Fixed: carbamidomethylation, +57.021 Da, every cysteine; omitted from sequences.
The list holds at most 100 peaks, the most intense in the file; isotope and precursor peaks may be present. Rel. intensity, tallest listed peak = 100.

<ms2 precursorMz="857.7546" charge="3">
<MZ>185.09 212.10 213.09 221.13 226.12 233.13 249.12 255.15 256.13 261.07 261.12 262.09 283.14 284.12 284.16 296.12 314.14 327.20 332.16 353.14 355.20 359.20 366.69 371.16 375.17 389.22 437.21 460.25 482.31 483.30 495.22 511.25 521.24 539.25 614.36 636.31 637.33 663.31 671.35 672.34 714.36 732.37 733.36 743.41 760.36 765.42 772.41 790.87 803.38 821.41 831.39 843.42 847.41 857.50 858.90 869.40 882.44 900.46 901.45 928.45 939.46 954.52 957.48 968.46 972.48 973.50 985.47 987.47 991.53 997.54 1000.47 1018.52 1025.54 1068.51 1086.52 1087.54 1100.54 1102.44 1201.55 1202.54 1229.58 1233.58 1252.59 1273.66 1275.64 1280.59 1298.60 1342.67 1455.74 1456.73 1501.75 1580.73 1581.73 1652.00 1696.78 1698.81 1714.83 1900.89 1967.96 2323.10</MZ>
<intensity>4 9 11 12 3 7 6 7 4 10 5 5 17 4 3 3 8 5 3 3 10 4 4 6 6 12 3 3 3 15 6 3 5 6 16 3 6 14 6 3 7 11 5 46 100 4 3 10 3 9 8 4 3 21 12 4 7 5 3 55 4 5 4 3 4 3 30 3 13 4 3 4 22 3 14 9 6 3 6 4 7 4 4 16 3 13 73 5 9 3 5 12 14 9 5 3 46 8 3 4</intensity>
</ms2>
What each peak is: y3+ (437.21), y5+ (663.31), y5++ (332.16), y6+ (760.36), y7+ (831.39), y8+ (928.45), y9+ (985.47), y10+ (1086.52), y11+ (1201.55), y12+ (1298.60), y16+ (1580.73), y16++ (790.87), b2+ (249.12), b5+ (637.33), b9+ (991.53), b13+ (1273.66), y10-H2O+ (1068.51), y12-H2O+ (1280.59), a2+ (221.13), int(PD-CO) (185.09), int(PGG) (212.10), int(PD) (213.09), int(GAP) (226.12), int(PY-CO) (233.13), int(PTG) (256.13), int(PY) (261.12), int(PGGA) (283.14), int(APD) (284.12), int(PDT-H2O) (296.12), int(PDT) (314.14), int(KPT) (327.20), int(PTGV) (355.20), int(PDTG) (371.16), int(PYK) (389.22), int(PGGAPD) (495.22), int(PDTGPA) (539.25), y16+ iso1 (1581.73)
Proposed sequence: FTPYKPTGVPGGAPDTGPAPPES[Formyl]FR
Probability correct: 85%
Alternative assignments: none of these [15%]
Mods: formylation on S23 | Molecular formula: C118H171N29O36 | Calculated monoisotopic mass: 2570.2442 Da | Intensity explained: 54% | Bond coverage: 12 of 24 | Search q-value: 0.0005 | Neutral mass: 2570.242 Da | Residues whose order the peaks leave open: F1-T2, P3-K5, P6-V9, P10-A13, P21-E22, S23-R25

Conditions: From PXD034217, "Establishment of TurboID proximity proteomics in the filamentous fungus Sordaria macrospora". The sample was prepared from Sordaria macrospora. Sample details: material: mycelium; medium: Sordaria Westergaard's medium with 50 nM biotin and 40 mg/L arginine; time: 4 days growth; treatment: biotin boost 10 µM, 30 min; extract: biotin affinity purification (Strep-Tactin). Peptides were produced with trypsin as the protease. Instrument used: Q Exactive HF. Processing: isotope clusters collapsed and converted to charge 1; other peaks left as measured.